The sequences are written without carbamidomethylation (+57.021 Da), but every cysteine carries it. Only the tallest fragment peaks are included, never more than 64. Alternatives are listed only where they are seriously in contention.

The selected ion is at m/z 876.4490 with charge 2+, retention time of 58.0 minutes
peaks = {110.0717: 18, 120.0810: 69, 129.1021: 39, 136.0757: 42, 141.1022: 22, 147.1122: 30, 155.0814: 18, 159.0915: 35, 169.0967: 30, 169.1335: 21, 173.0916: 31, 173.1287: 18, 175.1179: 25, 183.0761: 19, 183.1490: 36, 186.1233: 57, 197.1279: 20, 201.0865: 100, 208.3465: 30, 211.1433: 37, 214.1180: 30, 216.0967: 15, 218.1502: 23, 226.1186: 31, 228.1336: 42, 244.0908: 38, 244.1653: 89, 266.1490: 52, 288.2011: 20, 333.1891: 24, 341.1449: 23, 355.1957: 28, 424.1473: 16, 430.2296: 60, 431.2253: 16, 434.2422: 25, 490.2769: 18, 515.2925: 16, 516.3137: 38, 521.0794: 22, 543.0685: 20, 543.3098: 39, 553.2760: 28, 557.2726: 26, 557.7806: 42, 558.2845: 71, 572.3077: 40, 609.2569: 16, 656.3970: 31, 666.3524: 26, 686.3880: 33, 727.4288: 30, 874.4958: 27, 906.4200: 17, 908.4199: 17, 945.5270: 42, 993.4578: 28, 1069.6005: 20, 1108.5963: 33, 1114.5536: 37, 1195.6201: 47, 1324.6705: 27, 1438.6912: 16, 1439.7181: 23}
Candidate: EALNESYAFALLGEPK
Confidence: 99%
PTMs: none
Matched intensity: 39%
Precursor neutral mass: 1750.883 Da
Specificity: one end was not made by the enzyme
Labelled peaks: immonium F at 120.08; y1-18 at 129.10; immonium Y at 136.08; y1 at 147.11; a2 at 173.09; b2-18 at 183.08; b2 at 201.09; y2 at 244.17; y3-18 at 355.20; y4 at 430.23; y5 at 543.31; y6 at 656.40; y7 at 727.43; y8 at 874.50; y9 at 945.53; y10 at 1108.60; y11 at 1195.62; y12 at 1324.67; y13 at 1438.69

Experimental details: Proteins were subjected to digestion with trypsin. Instrument used: Q Exactive. Fragmentation used: HCD.